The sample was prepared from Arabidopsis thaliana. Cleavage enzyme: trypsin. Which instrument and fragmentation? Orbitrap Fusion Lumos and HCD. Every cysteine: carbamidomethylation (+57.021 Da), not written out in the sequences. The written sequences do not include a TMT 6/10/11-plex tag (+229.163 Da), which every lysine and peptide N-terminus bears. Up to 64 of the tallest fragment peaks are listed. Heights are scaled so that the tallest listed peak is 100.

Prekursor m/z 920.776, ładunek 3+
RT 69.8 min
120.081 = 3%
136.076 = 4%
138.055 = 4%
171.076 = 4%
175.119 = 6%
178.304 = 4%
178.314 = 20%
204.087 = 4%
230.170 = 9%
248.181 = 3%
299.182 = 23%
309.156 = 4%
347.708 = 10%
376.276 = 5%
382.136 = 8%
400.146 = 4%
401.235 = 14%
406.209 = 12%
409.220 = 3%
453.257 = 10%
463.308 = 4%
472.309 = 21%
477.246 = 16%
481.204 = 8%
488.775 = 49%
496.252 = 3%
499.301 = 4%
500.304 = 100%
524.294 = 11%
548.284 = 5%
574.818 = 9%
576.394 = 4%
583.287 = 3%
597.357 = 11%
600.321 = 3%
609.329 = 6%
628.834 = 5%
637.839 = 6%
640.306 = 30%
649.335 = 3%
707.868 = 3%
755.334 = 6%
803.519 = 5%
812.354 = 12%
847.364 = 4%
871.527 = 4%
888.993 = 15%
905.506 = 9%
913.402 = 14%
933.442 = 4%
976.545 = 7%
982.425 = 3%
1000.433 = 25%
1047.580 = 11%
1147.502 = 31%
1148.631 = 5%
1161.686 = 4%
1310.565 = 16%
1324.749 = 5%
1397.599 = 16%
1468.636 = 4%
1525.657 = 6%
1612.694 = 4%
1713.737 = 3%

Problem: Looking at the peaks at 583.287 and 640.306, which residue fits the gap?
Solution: The two peaks differ by 57.019; this matches glycine (G), residue mass 57.021.

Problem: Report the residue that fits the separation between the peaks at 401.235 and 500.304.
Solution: The distance between the peaks is 99.069, which fits the residue mass of valine (V), 99.068.

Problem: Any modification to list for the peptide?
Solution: No, none.

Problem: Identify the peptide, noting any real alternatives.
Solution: GNVPPPNAATSGASYFSTGDGSSSFR, 99%

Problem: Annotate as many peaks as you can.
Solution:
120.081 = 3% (imm(F))
136.076 = 4% (imm(Y))
138.055 = 4% (unknown)
171.076 = 4% (unknown)
175.119 = 6% (y1)
178.304 = 4% (unknown)
178.314 = 20% (unknown)
204.087 = 4% (unknown)
230.170 = 9% (whole tag)
248.181 = 3% (unknown)
299.182 = 23% (unknown)
309.156 = 4% (PPN internal)
347.708 = 10% (unknown)
376.276 = 5% (unknown)
382.136 = 8% (unknown)
400.146 = 4% (unknown)
401.235 = 14% (b2)
406.209 = 12% (PPPN internal)
409.220 = 3% (y3)
453.257 = 10% (unknown)
463.308 = 4% (unknown)
472.309 = 21% (a3)
477.246 = 16% (PPPNA internal)
481.204 = 8% (unknown)
488.775 = 49% (unknown)
496.252 = 3% (y4)
499.301 = 4% (unknown)
500.304 = 100% (b3)
524.294 = 11% (unknown)
548.284 = 5% (PPPNAA internal)
574.818 = 9% (unknown)
576.394 = 4% (unknown)
583.287 = 3% (y5)
597.357 = 11% (b4)
600.321 = 3% (unknown)
609.329 = 6% (unknown)
628.834 = 5% (unknown)
637.839 = 6% (unknown)
640.306 = 30% (y6)
649.335 = 3% (unknown)
707.868 = 3% (unknown)
755.334 = 6% (y7)
803.519 = 5% (unknown)
812.354 = 12% (y8)
847.364 = 4% (unknown)
871.527 = 4% (unknown)
888.993 = 15% (unknown)
905.506 = 9% (b7)
913.402 = 14% (y9)
933.442 = 4% (unknown)
976.545 = 7% (b8)
982.425 = 3% (y10-H2O)
1000.433 = 25% (y10)
1047.580 = 11% (b9)
1147.502 = 31% (y11)
1148.631 = 5% (b10)
1161.686 = 4% (unknown)
1310.565 = 16% (y12)
1324.749 = 5% (unknown)
1397.599 = 16% (y13)
1468.636 = 4% (y14)
1525.657 = 6% (y15)
1612.694 = 4% (y16)
1713.737 = 3% (y17)

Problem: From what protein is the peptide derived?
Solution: (thale cress) hypothetical protein (At4g28480, A0A178V4Q1), residues 76 to 101.

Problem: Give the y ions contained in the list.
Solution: y1, y3, y4, y5, y6, y7, y8, y9, y10, y11, y12, y13, y14, y15, y16 and y17.

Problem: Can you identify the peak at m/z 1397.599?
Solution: m/z 1397.599 is identified as y13, representing the last 13 residues (SYFSTGDGSSSFR), charge 1+.

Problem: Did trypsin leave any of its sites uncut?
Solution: None present.